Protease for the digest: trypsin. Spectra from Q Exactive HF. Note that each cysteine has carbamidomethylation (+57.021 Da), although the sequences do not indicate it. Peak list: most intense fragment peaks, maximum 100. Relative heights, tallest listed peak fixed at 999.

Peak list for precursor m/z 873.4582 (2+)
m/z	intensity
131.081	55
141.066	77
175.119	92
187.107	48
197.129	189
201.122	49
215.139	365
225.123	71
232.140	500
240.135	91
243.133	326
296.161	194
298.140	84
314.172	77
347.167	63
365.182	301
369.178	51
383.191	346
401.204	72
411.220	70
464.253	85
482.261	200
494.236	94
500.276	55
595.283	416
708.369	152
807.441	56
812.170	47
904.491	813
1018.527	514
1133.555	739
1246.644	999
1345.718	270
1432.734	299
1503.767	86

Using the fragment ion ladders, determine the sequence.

The neutral mass of the precursor (m/z 873.4582, 2+) is 1744.902 Da.

y ladder from the C-terminus, baseline water + proton = 19.018:
y1 175.119: +156.101 = R
y2 232.140: +57.021 = G
y3 347.167: +115.027 = D
y4 494.236: +147.069 = F
y5 595.283: +101.047 = T
y6 708.369: +113.086 = L/I
y7 807.441: +99.072 = V
y8 904.491: +97.050 = P
y9 1018.527: +114.036 = N
y10 1133.555: +115.028 = D
y11 1246.644: +113.089 = L/I
y12 1345.718: +99.074 = V
y13 1432.734: +87.016 = S
y14 1503.767: +71.033 = A
Taking the last y ion from MH+ leaves 242.14 = maybe E + L/I, or K + N; order not shown

The b ladder begins at 1.007 (a proton) and is read from the N-terminus:
b2 243.133: +242.126 = maybe E + L/I, or K + N; order not shown
b3 314.172: +71.039 = A
b4 401.204: +87.032 = S
b5 500.276: +99.072 = V

These singly charged ions give only part of the sequence: {242.126}ASVLDNPVLTFDGR. L = Leu or Ile.

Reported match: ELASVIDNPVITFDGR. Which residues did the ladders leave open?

242.126: EL, 242.127 by calculation
The peptide's calculated mass is 1744.900 Da.

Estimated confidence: confident
Ions assigned:
- y1, 175.12
- internal-SV, 187.11
- internal-PV, 197.13
- a2, 215.14
- b2-H2O, 225.12
- y2, 232.14
- b2, 243.13
- b3-H2O, 296.16
- b3, 314.17
- y3, 347.17
- b4-H2O, 383.19
- b4, 401.20
- b5-H2O, 482.26
- y4, 494.24
- b5, 500.28
- y5, 595.28
- y6, 708.37
- y7, 807.44
- y8, 904.49
- y9, 1018.53
- y10, 1133.56
- y11, 1246.64
- y12, 1345.72
- y13, 1432.73
- y14, 1503.77